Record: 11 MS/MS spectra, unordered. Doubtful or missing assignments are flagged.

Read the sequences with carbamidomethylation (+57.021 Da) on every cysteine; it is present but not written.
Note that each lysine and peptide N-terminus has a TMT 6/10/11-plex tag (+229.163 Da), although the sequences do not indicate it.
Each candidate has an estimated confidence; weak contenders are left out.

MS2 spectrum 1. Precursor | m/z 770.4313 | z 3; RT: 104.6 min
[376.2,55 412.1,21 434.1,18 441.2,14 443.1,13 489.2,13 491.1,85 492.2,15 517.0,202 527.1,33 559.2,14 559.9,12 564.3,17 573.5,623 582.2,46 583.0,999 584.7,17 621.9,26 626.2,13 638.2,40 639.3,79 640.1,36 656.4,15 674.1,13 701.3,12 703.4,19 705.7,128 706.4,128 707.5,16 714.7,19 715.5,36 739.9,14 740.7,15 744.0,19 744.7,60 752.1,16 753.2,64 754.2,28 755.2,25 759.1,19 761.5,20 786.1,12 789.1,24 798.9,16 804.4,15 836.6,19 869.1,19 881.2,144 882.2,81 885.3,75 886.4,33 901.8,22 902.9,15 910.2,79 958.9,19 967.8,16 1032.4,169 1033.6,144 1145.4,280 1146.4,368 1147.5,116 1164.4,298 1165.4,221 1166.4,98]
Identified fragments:
491.1  y2 +DK
638.2  y3 +F
753.2  y4 +D
881.2  y5 +Q
1164.4  y8 +PSV
583.0  y8 2+
639.3  y9 2+ +I
885.3  b7
1032.4  b8 +F
517.0  b8 2+
1145.4  b9 +I
573.5  b9 2+
621.9  b10 2+ +P
910.2  b15 2+
1146.4  y8-H2O
705.7  b12-H2O 2+
492.2  y2 isotope
754.2  y4 isotope
882.2  y5 isotope
886.4  b7 isotope
1147.5  y8-H2O isotope
1165.4  y8 isotope
Top hit: IIGLDSGFIPSVQDFDK (prob. 99%)
Backbone bonds with an ion: 8 of 16
Protein: Oxysterol-binding protein (Osbpl9, A0A0A6YXH3)
Residues: 128-144
Neutral mass: 2308.272 Da

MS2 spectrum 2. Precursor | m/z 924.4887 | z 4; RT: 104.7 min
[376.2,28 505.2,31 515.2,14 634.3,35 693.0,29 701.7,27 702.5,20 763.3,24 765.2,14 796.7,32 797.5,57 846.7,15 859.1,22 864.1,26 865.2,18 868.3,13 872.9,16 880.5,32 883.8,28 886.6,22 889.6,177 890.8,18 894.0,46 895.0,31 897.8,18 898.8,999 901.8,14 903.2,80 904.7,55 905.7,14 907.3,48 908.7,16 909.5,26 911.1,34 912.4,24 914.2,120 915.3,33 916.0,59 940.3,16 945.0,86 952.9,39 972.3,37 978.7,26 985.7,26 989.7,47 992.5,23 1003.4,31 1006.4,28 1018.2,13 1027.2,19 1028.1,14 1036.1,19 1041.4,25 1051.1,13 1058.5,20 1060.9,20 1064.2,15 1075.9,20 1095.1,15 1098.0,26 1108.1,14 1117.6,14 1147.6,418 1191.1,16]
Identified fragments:
376.2  y1 +K
505.2  y2 +E
634.3  y3 +E
763.3  y4 +E
1003.4  y15 2+
880.5  b5
Top hit: WDEYGEIIKPEDFLVPELQATEEEK (prob. 90%)
Backbone bonds with an ion: 6 of 24
Protein: Cleavage and polyadenylation specificity factor subunit 2 (Cpsf2, O35218)
Residues: 473-497
Neutral mass: 3693.926 Da

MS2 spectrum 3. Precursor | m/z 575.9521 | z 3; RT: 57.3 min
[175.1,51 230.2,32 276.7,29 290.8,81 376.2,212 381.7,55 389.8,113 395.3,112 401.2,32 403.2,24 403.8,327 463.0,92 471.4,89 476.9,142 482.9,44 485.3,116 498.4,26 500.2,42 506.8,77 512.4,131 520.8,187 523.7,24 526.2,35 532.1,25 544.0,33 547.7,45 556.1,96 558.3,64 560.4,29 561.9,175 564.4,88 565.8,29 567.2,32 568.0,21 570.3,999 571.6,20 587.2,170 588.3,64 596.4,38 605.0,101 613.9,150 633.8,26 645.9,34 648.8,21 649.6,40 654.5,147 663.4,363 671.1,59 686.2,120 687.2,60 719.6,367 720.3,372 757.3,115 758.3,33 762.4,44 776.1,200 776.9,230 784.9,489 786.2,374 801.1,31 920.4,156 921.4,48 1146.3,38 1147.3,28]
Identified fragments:
175.1  y1 +R
762.4  y6
381.7  y6 2+
463.0  y7 2+ +Y
587.2  b3 +EVE
482.9  b6 2+ +TLY
719.6  b10 2+
588.3  b3 isotope
Top hit: EVETLYQCQGNR (prob. 80%)
Neutral mass: 1724.834 Da

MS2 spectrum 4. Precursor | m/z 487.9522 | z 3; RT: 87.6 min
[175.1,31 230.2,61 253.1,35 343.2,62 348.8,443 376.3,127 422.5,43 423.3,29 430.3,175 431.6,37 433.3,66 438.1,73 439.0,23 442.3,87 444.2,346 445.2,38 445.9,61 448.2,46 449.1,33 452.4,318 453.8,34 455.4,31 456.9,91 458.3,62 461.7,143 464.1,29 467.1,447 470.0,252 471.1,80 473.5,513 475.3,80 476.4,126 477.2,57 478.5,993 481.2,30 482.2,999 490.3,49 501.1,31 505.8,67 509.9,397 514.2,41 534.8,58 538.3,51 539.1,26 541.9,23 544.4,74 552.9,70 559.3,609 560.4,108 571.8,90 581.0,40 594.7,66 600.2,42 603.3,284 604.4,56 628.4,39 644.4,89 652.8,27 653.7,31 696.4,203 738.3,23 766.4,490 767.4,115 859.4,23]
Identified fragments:
175.1  y1 +R
444.2  y4 +GLV
559.3  y5 +D
696.4  y6 +H
348.8  y6 2+
859.4  y7 +Y
430.3  y7 2+
343.2  b1 +I
490.3  b2 +F
603.3  b3 +L
766.4  b4 +Y
452.4  b5 2+ +H
509.9  b6 2+ +D
538.3  b7 2+ +G
644.4  b9 2+ +LV
482.2  parent-H2O 3+
445.2  y4 isotope
604.4  b3 isotope
767.4  b4 isotope
Top hit: IFLYHDGLVR (prob. 99%)
Backbone bonds with an ion: 8 of 9
Protein: Tubulin polyglutamylase TTLL7 (Ttll7, A4Q9F0)
Residues: 218-227
Neutral mass: 1460.835 Da

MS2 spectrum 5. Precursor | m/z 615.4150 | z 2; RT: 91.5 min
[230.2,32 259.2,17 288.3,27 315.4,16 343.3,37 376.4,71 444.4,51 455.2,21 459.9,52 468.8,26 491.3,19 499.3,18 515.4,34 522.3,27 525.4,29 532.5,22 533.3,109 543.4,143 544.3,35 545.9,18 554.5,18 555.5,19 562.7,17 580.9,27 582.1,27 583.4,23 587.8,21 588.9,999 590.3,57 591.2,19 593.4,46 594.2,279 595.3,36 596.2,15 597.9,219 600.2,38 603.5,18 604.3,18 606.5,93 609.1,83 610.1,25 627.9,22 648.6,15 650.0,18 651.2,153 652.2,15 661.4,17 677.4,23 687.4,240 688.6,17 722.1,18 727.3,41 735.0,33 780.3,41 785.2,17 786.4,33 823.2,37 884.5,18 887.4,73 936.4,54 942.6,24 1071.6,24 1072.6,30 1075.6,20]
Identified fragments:
376.4  y1 +K
590.3  y3 +TL
687.4  y4 +P
786.4  y5 +V
887.4  y6 +T
343.3  b1 +L
543.4  b3 +TV
525.4  b3-H2O
515.4  a3
606.5  parent-H2O 2+
544.3  b3 isotope
591.2  y3 isotope
688.6  y4 isotope
Top hit: LTVPTLK (prob. 90%)
Backbone bonds with an ion: 5 of 6
Protein: X-ray repair cross-complementing protein 6 (Xrcc6, P23475)
Residues: 574-580
Neutral mass: 1228.815 Da

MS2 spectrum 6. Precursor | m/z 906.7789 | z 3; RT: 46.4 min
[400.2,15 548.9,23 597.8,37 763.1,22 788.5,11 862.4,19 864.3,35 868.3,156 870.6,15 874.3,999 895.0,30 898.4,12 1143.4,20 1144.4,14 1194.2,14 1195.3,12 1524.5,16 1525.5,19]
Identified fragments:
597.8  y11 2+
1143.4  b10
763.1  b14 2+
548.9  y11-H3PO4 2+
864.3  b8-H2O
874.3  parent-H3PO4 3+
1144.4  b10 isotope
Top hit: VAPGPSSGCTPGQVPGSSALSS[+79.9663]PRR (prob. 50%); or VAPGPSSGCTPGQVPGS[+79.9663]SALSSPRR (prob. 15%); or VAPGPSSGCTPGQVPGSS[+79.9663]ALSSPRR (prob. 10%); or VAPGPSSGCTPGQVPGSSALS[+79.9663]SPRR (prob. 10%)
The fragments leave the site open.
Protein: Neuron navigator 1 (Nav1, Q8CH77)
Residues: 1359-1383
Neutral mass: 2717.315 Da

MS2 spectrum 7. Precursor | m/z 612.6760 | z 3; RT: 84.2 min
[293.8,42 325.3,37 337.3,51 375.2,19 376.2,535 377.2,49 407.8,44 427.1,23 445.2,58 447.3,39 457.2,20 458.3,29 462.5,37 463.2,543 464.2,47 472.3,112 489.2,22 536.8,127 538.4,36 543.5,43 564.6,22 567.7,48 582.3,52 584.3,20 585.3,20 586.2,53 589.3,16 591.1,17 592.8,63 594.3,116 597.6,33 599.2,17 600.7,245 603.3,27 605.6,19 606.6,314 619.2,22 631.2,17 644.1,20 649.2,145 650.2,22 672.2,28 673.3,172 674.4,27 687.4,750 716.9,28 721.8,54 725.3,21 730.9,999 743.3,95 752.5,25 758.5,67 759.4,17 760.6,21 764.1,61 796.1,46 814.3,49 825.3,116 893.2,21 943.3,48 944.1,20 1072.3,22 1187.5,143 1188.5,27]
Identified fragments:
376.2  y1 +K
489.2  y2 +L
673.3  y4 +PS
760.6  y5 +S
458.3  b2 +DL
582.3  b8 2+
730.9  b11 2+ +PSL
743.3  y5-NH3
472.3  y2-NH3 or b6-H2O 2+
606.6  parent-H2O 3+
377.2  y1 isotope
Top hit: DLNFLEDSPSLK (prob. 75%); or SFANFM[+15.9949]CKK (prob. 5%)
The evidence is split between these peptides.
Neutral mass: 1835.006 Da

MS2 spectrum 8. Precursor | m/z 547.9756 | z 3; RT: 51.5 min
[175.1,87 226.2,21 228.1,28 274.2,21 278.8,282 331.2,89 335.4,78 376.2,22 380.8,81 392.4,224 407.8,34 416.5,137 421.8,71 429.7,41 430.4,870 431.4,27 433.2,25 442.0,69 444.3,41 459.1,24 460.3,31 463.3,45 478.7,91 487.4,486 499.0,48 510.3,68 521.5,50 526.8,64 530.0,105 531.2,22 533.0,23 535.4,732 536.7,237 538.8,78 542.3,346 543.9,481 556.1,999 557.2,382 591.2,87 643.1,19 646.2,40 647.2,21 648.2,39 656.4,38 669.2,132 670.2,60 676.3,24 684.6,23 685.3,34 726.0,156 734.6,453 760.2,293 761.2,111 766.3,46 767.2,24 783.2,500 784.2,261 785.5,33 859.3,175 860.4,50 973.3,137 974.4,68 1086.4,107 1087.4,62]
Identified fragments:
175.1  y1 +R
274.2  y2 +V
459.1  y4 +QG
556.1  y5 +P
278.8  y5 2+
669.2  y6 +L
783.2  y7 +N
392.4  y7 2+
444.3  b2 +TL
646.2  b4 +SD
760.2  b5 +N
380.8  b5 2+
859.3  b6 +V
430.4  b6 2+
973.3  b7 +N
487.4  b7 2+
1086.4  b8 +L
543.9  b8 2+
734.6  b12 2+
331.2  y3 or b1
591.2  y11-NH3 2+ or y11-H2O 2+
557.2  y5 isotope
647.2  b4 isotope
670.2  y6 isotope
761.2  b5 isotope
784.2  y7 isotope
860.4  b6 isotope
974.4  b7 isotope
1087.4  b8 isotope
Top hit: TLSDNVNLPQGVR (prob. 99%)
Backbone bonds with an ion: 9 of 12
Protein: Serine/threonine-protein kinase DCLK1 (Dclk1, Q9JLM8)
Residues: 94-106
Neutral mass: 1640.905 Da

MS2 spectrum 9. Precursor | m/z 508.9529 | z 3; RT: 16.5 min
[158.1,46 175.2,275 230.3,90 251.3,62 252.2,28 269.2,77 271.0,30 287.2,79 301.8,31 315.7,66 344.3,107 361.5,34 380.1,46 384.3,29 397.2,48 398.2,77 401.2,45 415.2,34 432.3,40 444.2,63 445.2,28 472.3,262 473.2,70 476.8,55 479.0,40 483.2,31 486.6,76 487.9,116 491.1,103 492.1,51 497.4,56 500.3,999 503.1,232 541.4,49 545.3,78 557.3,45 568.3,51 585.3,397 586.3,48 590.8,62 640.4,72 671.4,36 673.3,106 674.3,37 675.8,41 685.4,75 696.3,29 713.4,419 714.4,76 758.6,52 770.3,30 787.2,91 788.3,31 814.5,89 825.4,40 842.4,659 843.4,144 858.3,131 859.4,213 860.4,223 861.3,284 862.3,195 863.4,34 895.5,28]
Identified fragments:
175.2  y1 +R
444.2  y4 +VVA
671.4  y7 +GAV
895.5  y9 +HS
541.4  b8 2+
590.8  b9 2+ +V
640.4  b10 2+ +V
675.8  b11 2+ +A
503.1  parent-H2O 3+
Top hit: RDEHSGAVVVAR (prob. 90%)
Backbone bonds with an ion: 6 of 11
Protein: MAGUK p55 subfamily member 3 (Mpp3, O88910)
Residues: 153-164
Neutral mass: 1523.837 Da

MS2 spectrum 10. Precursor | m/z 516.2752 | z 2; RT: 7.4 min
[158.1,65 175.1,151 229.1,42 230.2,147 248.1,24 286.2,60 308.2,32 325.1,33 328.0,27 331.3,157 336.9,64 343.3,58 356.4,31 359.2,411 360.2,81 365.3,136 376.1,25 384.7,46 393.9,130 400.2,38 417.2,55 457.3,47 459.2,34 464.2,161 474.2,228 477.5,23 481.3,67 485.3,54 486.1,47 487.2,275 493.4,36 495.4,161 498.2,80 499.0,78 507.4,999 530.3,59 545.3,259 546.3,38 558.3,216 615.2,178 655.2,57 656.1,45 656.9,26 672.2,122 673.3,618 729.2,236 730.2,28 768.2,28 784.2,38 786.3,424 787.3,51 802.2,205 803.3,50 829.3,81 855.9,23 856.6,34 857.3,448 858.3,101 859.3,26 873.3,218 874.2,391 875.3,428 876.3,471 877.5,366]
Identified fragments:
175.1  y1 +R
417.2  y5
474.2  y6 +G
545.3  y7 +A
673.3  y8 +Q
359.2  b1 +E
487.2  b2 +Q
558.3  b3 +A
615.2  b4 +G
672.2  b5 +G
729.2  b6 +G
786.3  b7 +G
857.3  b8 +A
158.1  y1-NH3
229.1  y2-NH3
400.2  y5-NH3
457.3  y6-NH3
331.3  a1
459.2  a2
530.3  a3
507.4  parent-H2O 2+
546.3  y7 isotope
730.2  b6 isotope
787.3  b7 isotope
858.3  b8 isotope
Top hit: EQAGGGGAR (prob. 99%)
Backbone bonds with an ion: 8 of 8
Protein: Inner nuclear membrane protein Man1 (Lemd3, D3YU56)
Residues: 148-156
Neutral mass: 1030.536 Da

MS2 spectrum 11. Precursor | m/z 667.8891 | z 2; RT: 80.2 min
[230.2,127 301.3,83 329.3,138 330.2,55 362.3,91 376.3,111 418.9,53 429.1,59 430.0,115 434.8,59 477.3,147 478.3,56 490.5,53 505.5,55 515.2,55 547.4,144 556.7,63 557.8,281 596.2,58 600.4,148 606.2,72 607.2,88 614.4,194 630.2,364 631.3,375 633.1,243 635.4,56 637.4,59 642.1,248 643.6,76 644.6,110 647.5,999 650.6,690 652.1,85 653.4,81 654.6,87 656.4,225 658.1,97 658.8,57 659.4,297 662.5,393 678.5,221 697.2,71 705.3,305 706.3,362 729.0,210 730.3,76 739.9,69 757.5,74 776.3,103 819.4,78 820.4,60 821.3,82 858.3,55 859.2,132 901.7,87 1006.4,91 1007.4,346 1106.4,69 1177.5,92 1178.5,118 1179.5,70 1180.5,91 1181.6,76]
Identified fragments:
376.3  y1 +K
477.3  y2 +T
606.2  y3 +E
705.3  y4 +V
1006.4  y6 +WD
329.3  b1 +V
515.2  b2 +W
630.2  b3 +D
858.3  b5 +VE
301.3  a1
658.8  parent-H2O 2+
478.3  y2 isotope
Top hit: VWDVETK (prob. 99%)
Backbone bonds with an ion: 6 of 6
Protein: Gem-associated protein 5 (Gemin5, Q8BX17)
Residues: 93-99
Neutral mass: 1333.764 Da

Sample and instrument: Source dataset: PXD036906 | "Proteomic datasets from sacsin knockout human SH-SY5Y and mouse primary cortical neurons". The sample was obtained from Mus musculus. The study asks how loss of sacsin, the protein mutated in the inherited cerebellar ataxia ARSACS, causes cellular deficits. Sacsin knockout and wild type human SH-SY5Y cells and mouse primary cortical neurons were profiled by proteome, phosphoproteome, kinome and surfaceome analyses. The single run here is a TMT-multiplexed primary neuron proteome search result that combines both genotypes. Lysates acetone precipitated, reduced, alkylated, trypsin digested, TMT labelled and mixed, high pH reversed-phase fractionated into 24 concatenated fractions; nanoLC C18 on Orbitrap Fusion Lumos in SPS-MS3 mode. Protein cleavage by trypsin. Peptides were fragmented with CID. Fragment masses are of low resolution, good to about 0.5 m/z.